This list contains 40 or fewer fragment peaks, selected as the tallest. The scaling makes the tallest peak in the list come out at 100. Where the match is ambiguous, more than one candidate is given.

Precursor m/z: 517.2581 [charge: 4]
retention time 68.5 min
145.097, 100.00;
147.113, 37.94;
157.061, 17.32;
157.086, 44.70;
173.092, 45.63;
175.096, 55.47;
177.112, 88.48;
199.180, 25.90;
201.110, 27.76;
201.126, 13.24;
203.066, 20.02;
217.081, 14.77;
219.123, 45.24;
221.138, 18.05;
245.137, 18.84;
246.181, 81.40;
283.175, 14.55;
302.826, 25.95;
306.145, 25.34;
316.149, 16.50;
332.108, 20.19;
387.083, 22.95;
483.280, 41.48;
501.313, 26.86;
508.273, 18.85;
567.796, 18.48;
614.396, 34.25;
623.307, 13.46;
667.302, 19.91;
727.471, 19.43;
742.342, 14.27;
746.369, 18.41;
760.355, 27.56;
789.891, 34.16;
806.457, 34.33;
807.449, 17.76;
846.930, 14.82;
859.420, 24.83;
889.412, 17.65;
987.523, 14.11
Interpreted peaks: 147.113 y1+, 246.181 y2+, 508.273 y4+, 623.307 y5+, 760.355 y6+, 859.420 y7+, 987.523 y8+, 567.796 y9++, 746.369 y12++, 789.891 y13++, 173.092 b2+, 742.342 y6-H2O+, 145.097 a2+, 316.149 SDL internal, 332.108 SED internal
Call: TASDLSEDLFKVHDFDVK
Confidence: very strong
Error: +1.4 ppm | Bond coverage: 11 of 17 | From protein: RNA polymerase-associated protein RTF1 homolog (Rtf1, A2AQ19) | Position in protein: 655-672 | Species: Mus musculus | Neutral mass: 2065.003 Da | Order not shown by the fragments: T1-A2, S3-L5, E7-L9, F15-D16

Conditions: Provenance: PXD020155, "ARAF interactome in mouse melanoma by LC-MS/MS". Origin (species): Mus musculus. Sample conditions: strain: NRAS-mutated mouse melanoma cells; material: cultured melanoma cells; medium: HAM F-12 with 10% fetal bovine serum; extract: anti-ARAF immunoprecipitation, on-bead tryptic digest. Digest: trypsin. The fragmentation method was HCD, and the measurements were made on Q Exactive HF-X.